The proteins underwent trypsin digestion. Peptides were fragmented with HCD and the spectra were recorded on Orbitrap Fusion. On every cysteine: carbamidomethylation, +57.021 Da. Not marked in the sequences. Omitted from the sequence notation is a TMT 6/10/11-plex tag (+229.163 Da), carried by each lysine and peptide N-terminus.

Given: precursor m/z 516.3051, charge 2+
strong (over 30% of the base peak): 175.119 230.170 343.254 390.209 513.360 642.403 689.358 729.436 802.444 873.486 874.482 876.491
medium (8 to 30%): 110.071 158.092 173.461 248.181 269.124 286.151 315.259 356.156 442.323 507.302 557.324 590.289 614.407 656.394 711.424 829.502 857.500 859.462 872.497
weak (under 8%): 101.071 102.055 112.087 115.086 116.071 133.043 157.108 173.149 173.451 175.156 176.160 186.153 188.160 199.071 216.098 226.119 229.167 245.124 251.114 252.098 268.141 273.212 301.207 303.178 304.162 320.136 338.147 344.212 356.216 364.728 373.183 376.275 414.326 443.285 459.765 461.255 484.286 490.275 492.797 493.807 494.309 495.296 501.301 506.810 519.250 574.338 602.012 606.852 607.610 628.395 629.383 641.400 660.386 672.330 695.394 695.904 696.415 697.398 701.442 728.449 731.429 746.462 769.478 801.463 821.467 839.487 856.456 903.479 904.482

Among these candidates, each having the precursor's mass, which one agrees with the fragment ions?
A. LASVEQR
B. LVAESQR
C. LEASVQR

Answer: B (LVAESQR).

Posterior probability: 99%
Peak assignments:
y1+: 175.119
y2+: 303.178
y3+: 390.209
y4+: 519.250
y5+: 590.289
y6+: 689.358
b1+: 343.254
b2+: 442.323
b3+: 513.360
b4+: 642.403
b5+: 729.436
b6+: 857.500
y1-H2O+: 157.108
y1-NH3+: 158.092
y2-NH3+: 286.151
y3-NH3+: 373.183
y6-NH3+: 672.330
b5-H2O+: 711.424
b6-H2O+: 839.487
a1+: 315.259
a2+: 414.326
a4+: 614.407
a5+: 701.442
a6+: 829.502
parent-H2O++: 507.302
int SQ: 216.098
Q immonium: 101.071
E immonium: 102.055
R-NH3 immonium: 112.087
tag ion: 230.170
Further peaks fit a co-eluting peptide: AAANVISR [z=2] - b3+ 443.285, b4+ 557.324, b5+ 656.394, b6+ 769.478